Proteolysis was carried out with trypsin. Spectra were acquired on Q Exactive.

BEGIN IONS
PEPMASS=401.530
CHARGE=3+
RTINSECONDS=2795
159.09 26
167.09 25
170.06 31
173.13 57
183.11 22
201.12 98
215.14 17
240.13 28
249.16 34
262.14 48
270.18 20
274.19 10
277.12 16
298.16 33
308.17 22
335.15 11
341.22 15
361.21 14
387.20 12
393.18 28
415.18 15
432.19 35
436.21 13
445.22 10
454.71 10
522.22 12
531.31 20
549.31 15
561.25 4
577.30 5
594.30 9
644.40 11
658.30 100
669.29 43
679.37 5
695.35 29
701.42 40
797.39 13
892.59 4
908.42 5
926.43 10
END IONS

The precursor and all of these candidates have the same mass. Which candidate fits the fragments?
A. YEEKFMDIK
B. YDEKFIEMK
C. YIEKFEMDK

YIEKFEMDK (C). The b and y ion matches total 0 for A, 0 for B and 7 for C.

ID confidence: 0.99
Marked peaks:
  249.16 a2
  262.14 y2
  335.15 y5^2+
  393.18 y3
  454.71 y7-H2O^2+
  522.22 y4
  669.29 y5
  797.39 y6
  908.42 y7-H2O
  926.43 y7